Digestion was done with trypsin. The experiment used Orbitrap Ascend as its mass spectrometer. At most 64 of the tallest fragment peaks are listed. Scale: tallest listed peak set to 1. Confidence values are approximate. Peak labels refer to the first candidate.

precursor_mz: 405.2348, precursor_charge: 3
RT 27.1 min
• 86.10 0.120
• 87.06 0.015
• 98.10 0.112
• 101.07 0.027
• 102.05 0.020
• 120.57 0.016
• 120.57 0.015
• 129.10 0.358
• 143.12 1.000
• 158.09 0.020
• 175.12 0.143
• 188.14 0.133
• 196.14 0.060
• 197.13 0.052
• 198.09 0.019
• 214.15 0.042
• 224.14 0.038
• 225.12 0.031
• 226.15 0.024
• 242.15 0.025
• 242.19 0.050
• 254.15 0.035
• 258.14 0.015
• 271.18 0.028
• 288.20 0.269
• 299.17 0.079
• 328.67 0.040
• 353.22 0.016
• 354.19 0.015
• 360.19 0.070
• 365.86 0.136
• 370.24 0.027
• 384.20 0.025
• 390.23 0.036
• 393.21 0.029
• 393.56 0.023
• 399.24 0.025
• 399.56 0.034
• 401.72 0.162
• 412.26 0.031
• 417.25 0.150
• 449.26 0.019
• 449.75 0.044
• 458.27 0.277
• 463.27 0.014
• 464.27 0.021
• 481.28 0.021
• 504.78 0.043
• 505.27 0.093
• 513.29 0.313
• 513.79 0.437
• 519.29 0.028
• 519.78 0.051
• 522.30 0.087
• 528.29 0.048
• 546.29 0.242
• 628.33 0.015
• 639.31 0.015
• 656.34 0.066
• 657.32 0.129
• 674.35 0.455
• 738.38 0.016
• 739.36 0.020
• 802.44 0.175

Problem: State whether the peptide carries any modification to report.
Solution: Yes - carbamidomethylation on the N-terminus.

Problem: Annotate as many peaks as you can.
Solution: 175.12 (y1); 288.20 (y2); 417.25 (y3); 546.29 (y4); 674.35 (y5); 802.44 (y6); 401.72 (y6²⁺); 458.27 (y7²⁺); 522.30 (y8²⁺); 299.17 (b2); 412.26 (b3); 158.09 (y1-NH3); 399.24 (y3-H2O); 656.34 (y5-H2O); 657.32 (y5-NH3); 328.67 (y5-H2O²⁺); 393.21 (y6-NH3²⁺); 449.26 (y7-H2O²⁺); 449.75 (y7-NH3²⁺); 513.29 (y8-H2O²⁺); 513.79 (y8-NH3²⁺); 143.12 (a1); 271.18 (a2); 399.56 (parent-NH3³⁺); 214.15 (QL-CO internal); 242.15 (QL internal); 242.19 (LK internal); 370.24 (QLK internal); 86.10 (L/I immonium); 101.07 (Q immonium); 102.05 (E immonium)

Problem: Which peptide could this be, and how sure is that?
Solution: [Carbamidomethyl]-LQLKQEEIR (90%)